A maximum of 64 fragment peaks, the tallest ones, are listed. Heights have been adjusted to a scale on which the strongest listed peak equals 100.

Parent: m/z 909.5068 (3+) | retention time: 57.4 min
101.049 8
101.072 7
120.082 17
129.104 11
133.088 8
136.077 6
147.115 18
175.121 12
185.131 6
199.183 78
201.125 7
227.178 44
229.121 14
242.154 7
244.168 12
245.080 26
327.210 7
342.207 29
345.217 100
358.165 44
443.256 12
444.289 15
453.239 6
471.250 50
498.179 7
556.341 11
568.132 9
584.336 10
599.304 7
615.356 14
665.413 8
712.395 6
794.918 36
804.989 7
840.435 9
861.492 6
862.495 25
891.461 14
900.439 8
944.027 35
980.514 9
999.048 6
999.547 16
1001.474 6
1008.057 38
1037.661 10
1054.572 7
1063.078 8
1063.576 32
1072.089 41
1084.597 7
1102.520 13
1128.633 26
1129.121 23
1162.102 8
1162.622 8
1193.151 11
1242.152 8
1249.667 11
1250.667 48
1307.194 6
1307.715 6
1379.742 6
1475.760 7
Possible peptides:
1. ILDELQQYDETILDRPQIVVPTK	99%
Modifications: none | Chemical formula: C122H200N30O40 | Calculated monoisotopic mass: 2725.4538 Da | Bond coverage: 11 of 22 | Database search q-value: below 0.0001 | Order not fixed by the main ion series: D9-D14, R15-V19, P21-T22
Peak annotations: 147.115 -> y1; 345.217 -> y3; 444.289 -> y4; 1037.661 -> y9; 862.495 -> y15²⁺; 944.027 -> y16²⁺; 1008.057 -> y17²⁺; 1072.089 -> y18²⁺; 1128.633 -> y19²⁺; 1193.151 -> y20²⁺; 1250.667 -> y21²⁺; 227.178 -> b2; 342.207 -> b3; 471.250 -> b4; 584.336 -> b5; 712.395 -> b6; 129.104 -> y1-H2O; 327.210 -> y3-H2O; 999.048 -> y17-H2O²⁺; 999.547 -> y17-NH3²⁺; 1063.078 -> y18-H2O²⁺; 1063.576 -> y18-NH3²⁺; 1242.152 -> y21-NH3²⁺; 453.239 -> b4-H2O; 199.183 -> a2; 443.256 -> a4; 556.341 -> a5; 201.125 -> LD-CO internal; 229.121 -> LD internal; 242.154 -> LQ internal; 245.080 -> DE internal; 358.165 -> LDE internal; 101.072 -> imm. Q; 136.077 -> imm. Y

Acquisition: Recorded for this sample: material: bacterial cells; medium: meat simulation medium; time: exponential growth phase. Protein digestion was performed with trypsin. The fragmentation method was HCD, and the measurements were made on Q Exactive HF-X.